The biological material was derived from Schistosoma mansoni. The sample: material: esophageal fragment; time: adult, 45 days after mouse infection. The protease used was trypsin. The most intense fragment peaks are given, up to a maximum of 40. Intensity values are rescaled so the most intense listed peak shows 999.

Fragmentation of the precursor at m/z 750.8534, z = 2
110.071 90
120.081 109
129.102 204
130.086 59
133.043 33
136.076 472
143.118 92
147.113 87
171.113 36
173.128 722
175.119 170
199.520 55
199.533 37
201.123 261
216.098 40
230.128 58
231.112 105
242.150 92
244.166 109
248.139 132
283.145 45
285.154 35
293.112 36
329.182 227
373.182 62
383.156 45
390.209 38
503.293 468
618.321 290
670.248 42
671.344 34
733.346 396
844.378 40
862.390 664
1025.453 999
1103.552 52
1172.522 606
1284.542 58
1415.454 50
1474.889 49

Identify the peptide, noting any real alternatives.
SLQFYEDDLNTR
Confidence: 99%

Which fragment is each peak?
175.119 (y1); 390.209 (y3); 503.293 (y4); 618.321 (y5); 733.346 (y6); 862.390 (y7); 1025.453 (y8); 1172.522 (y9); 201.123 (b2); 329.182 (b3); 373.182 (y3-NH3); 844.378 (y7-H2O); 173.128 (a2); 216.098 (internal NT); 242.150 (internal LQ); 293.112 (internal YE); 120.081 (imm F); 136.076 (imm Y)